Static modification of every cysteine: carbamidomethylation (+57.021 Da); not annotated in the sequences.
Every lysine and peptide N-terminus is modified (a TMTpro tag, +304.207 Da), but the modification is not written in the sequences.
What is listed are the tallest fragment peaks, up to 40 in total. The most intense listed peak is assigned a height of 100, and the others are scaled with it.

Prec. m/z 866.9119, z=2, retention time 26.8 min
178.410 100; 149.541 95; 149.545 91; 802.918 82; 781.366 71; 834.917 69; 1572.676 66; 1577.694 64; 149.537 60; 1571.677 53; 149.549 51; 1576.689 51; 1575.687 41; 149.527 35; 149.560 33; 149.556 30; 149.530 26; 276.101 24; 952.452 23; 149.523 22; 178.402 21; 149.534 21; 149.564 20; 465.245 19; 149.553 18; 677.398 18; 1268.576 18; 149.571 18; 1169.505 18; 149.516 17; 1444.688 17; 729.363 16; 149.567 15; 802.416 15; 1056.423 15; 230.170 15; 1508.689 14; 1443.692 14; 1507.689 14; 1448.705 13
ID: CVICDSYVRPC (99%)
Modifications: only the fixed ones
Theoretical neutral mass: 1731.8067 Da
Precursor mass error: +1.5 ppm
Share of listed intensity explained: 16%
From protein: PHD finger-like domain-containing protein 5A (PHF5A, Q7RTV0)
Species: Homo sapiens
Measured neutral mass: 1731.809 Da
Specificity: one end was not made by the enzyme
What each peak is:
178.410 100 = unknown; 149.541 95 = unknown; 149.545 91 = unknown; 802.918 82 = unknown; 781.366 71 = y6; 834.917 69 = unknown; 1572.676 66 = unknown; 1577.694 64 = unknown; 149.537 60 = unknown; 1571.677 53 = unknown; 149.549 51 = unknown; 1576.689 51 = unknown; 1575.687 41 = unknown; 149.527 35 = unknown; 149.560 33 = unknown; 149.556 30 = unknown; 149.530 26 = unknown; 276.101 24 = y2; 952.452 23 = b5; 149.523 22 = unknown; 178.402 21 = unknown; 149.534 21 = unknown; 149.564 20 = unknown; 465.245 19 = b1; 149.553 18 = unknown; 677.398 18 = b3; 1268.576 18 = y10; 149.571 18 = unknown; 1169.505 18 = y9; 149.516 17 = unknown; 1444.688 17 = unknown; 729.363 16 = b9(2+); 149.567 15 = unknown; 802.416 15 = unknown; 1056.423 15 = y8; 230.170 15 = unknown; 1508.689 14 = unknown; 1443.692 14 = unknown; 1507.689 14 = unknown; 1448.705 13 = unknown

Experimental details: Organism(s): Homo sapiens. Recorded for this sample: strain: HCT116; material: cell lysate; extract: soluble fraction after 48-58 °C heat gradient; multiplexed treatments: water control, O-acetyl-ADP-ribose, ADP-ribose, nicotinamide, NAD, AMP (1 mM each). Proteolysis: trypsin. Fragment spectra were generated by HCD and measured on Orbitrap Fusion Lumos.